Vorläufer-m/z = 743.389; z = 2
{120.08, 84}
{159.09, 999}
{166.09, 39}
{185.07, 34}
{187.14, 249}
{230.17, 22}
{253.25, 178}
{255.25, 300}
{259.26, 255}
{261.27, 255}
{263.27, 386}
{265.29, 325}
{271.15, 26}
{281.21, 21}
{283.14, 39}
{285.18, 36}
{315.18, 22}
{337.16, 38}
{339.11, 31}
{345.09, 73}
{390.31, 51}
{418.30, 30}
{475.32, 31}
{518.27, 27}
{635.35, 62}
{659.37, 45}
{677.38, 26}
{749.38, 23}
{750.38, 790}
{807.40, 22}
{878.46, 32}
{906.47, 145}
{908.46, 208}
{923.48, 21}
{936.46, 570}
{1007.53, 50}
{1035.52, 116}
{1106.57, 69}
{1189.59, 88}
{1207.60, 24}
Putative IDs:
* [TMTpro]-LGC[Carbamidomethyl]DWVATIF (confidence 0.99)
Modifications: a TMTpro tag on the N-terminus and carbamidomethylation on C3
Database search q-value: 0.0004
Measured neutral mass: 1484.763 Da
Termini: one end was not made by the enzyme
Peak labels:
{120.08, 84} = Imm-F
{159.09, 999} = Imm-W
{166.09, 39} = y1
{185.07, 34} = unassigned
{187.14, 249} = unassigned
{230.17, 22} = unassigned
{253.25, 178} = unassigned
{255.25, 300} = unassigned
{259.26, 255} = unassigned
{261.27, 255} = unassigned
{263.27, 386} = unassigned
{265.29, 325} = unassigned
{271.15, 26} = unassigned
{281.21, 21} = unassigned
{283.14, 39} = unassigned
{285.18, 36} = unassigned
{315.18, 22} = unassigned
{337.16, 38} = unassigned
{339.11, 31} = unassigned
{345.09, 73} = unassigned
{390.31, 51} = a1
{418.30, 30} = b1
{475.32, 31} = b2
{518.27, 27} = unassigned
{635.35, 62} = b3
{659.37, 45} = unassigned
{677.38, 26} = unassigned
{749.38, 23} = unassigned
{750.38, 790} = b4
{807.40, 22} = unassigned
{878.46, 32} = unassigned
{906.47, 145} = unassigned
{908.46, 208} = a5
{923.48, 21} = unassigned
{936.46, 570} = b5
{1007.53, 50} = a6
{1035.52, 116} = b6
{1106.57, 69} = b7
{1189.59, 88} = b8-H2O
{1207.60, 24} = b8

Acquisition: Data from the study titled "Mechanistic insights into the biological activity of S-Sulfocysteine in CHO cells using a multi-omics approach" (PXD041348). In terms of species, the sample is from Cricetulus griseus. Digestion of the proteins employed trypsin. Acquired on timsTOF Pro.